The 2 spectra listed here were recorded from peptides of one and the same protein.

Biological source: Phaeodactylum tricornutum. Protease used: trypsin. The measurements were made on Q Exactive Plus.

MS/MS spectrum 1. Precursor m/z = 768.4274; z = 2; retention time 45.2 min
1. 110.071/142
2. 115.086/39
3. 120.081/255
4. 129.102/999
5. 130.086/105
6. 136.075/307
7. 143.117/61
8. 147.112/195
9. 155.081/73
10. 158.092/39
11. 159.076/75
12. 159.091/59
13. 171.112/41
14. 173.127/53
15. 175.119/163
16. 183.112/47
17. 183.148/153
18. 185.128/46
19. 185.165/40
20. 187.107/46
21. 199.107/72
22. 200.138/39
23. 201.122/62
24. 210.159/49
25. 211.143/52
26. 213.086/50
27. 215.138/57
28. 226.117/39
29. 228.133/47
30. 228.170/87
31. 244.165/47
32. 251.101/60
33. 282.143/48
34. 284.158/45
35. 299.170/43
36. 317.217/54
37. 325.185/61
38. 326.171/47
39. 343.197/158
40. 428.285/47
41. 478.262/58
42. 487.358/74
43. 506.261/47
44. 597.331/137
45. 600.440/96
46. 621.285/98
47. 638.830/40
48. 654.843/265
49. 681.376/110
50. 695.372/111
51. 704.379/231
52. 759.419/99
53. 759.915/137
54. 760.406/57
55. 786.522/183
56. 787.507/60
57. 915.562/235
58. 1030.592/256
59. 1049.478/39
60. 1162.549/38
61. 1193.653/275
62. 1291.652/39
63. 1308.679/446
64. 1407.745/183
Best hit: KVDYDEWLK[+42.0470]GLK
Estimated confidence: 90%
Marked peaks:
1. 110.071/142 ?
2. 115.086/39 ?
3. 120.081/255 ?
4. 129.102/999 y1-H2O
5. 130.086/105 y1-NH3
6. 136.075/307 Y immonium
7. 143.117/61 internal GL-CO
8. 147.112/195 y1
9. 155.081/73 ?
10. 158.092/39 ?
11. 159.076/75 ?
12. 159.091/59 W immonium
13. 171.112/41 internal GL
14. 173.127/53 ?
15. 175.119/163 ?
16. 183.112/47 ?
17. 183.148/153 ?
18. 185.128/46 ?
19. 185.165/40 ?
20. 187.107/46 ?
21. 199.107/72 ?
22. 200.138/39 ?
23. 201.122/62 ?
24. 210.159/49 b2-H2O
25. 211.143/52 b2-NH3
26. 213.086/50 ?
27. 215.138/57 ?
28. 226.117/39 ?
29. 228.133/47 ?
30. 228.170/87 b2
31. 244.165/47 ?
32. 251.101/60 ?
33. 282.143/48 ?
34. 284.158/45 ?
35. 299.170/43 ?
36. 317.217/54 y3
37. 325.185/61 b3-H2O
38. 326.171/47 b3-NH3
39. 343.197/158 b3
40. 428.285/47 ?
41. 478.262/58 a4
42. 487.358/74 y4
43. 506.261/47 b4
44. 597.331/137 y9²⁺
45. 600.440/96 y5
46. 621.285/98 b5
47. 638.830/40 b10²⁺
48. 654.843/265 y10²⁺
49. 681.376/110 ?
50. 695.372/111 b11²⁺
51. 704.379/231 y11²⁺
52. 759.419/99 parent-H2O²⁺
53. 759.915/137 parent-NH3²⁺
54. 760.406/57 ?
55. 786.522/183 y6
56. 787.507/60 ?
57. 915.562/235 y7
58. 1030.592/256 y8
59. 1049.478/39 ?
60. 1162.549/38 ?
61. 1193.653/275 y9
62. 1291.652/39 y10-NH3
63. 1308.679/446 y10
64. 1407.745/183 y11

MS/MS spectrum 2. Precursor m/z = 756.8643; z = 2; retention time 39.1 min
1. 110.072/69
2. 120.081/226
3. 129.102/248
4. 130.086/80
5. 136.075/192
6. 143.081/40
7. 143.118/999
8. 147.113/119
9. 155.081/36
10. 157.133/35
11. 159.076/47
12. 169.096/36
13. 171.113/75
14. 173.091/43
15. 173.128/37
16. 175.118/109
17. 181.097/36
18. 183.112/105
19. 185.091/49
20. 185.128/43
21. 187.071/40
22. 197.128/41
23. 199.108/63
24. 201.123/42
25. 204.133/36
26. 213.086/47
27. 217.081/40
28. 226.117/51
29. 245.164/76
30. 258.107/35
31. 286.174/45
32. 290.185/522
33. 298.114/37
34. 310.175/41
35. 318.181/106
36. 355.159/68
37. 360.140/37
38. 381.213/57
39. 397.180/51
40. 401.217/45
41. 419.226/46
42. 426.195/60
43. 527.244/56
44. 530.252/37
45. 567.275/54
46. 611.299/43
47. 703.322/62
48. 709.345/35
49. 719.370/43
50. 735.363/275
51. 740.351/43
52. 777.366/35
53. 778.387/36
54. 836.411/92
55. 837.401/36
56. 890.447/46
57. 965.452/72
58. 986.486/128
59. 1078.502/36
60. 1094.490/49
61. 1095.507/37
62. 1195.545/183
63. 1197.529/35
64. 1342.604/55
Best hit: [+57.0215]-LFTEETPAGEAYK
Estimated confidence: 85%
Marked peaks:
1. 110.072/69 ?
2. 120.081/226 F immonium
3. 129.102/248 y1-H2O
4. 130.086/80 y1-NH3
5. 136.075/192 Y immonium
6. 143.081/40 ?
7. 143.118/999 a1
8. 147.113/119 y1
9. 155.081/36 ?
10. 157.133/35 ?
11. 159.076/47 internal GE-CO
12. 169.096/36 internal PA
13. 171.113/75 b1
14. 173.091/43 ?
15. 173.128/37 ?
16. 175.118/109 ?
17. 181.097/36 internal TP-H2O
18. 183.112/105 ?
19. 185.091/49 ?
20. 185.128/43 ?
21. 187.071/40 internal GE
22. 197.128/41 ?
23. 199.108/63 internal TP
24. 201.123/42 ?
25. 204.133/36 ?
26. 213.086/47 ?
27. 217.081/40 ?
28. 226.117/51 internal PAG
29. 245.164/76 ?
30. 258.107/35 internal AGE
31. 286.174/45 ?
32. 290.185/522 a2
33. 298.114/37 ?
34. 310.175/41 y2
35. 318.181/106 b2
36. 355.159/68 internal PAGE
37. 360.140/37 internal TEE
38. 381.213/57 y3
39. 397.180/51 ?
40. 401.217/45 b3-H2O
41. 419.226/46 b3
42. 426.195/60 internal PAGEA
43. 527.244/56 ?
44. 530.252/37 b4-H2O
45. 567.275/54 y5
46. 611.299/43 ?
47. 703.322/62 ?
48. 709.345/35 ?
49. 719.370/43 ?
50. 735.363/275 y7
51. 740.351/43 ?
52. 777.366/35 ?
53. 778.387/36 ?
54. 836.411/92 y8
55. 837.401/36 ?
56. 890.447/46 ?
57. 965.452/72 y9
58. 986.486/128 ?
59. 1078.502/36 ?
60. 1094.490/49 y10
61. 1095.507/37 ?
62. 1195.545/183 y11
63. 1197.529/35 ?
64. 1342.604/55 y12

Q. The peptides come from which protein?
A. ferredoxin--NADP(+) reductase (PHATRDRAFT_23717, B7GCT8).

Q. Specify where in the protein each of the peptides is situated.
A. LFTEETPAGEAYK (210-222), KVDYDEWLKGLK (319-330).

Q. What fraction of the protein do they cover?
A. Residues covered: 25; residues in the protein: 340; coverage: 7%.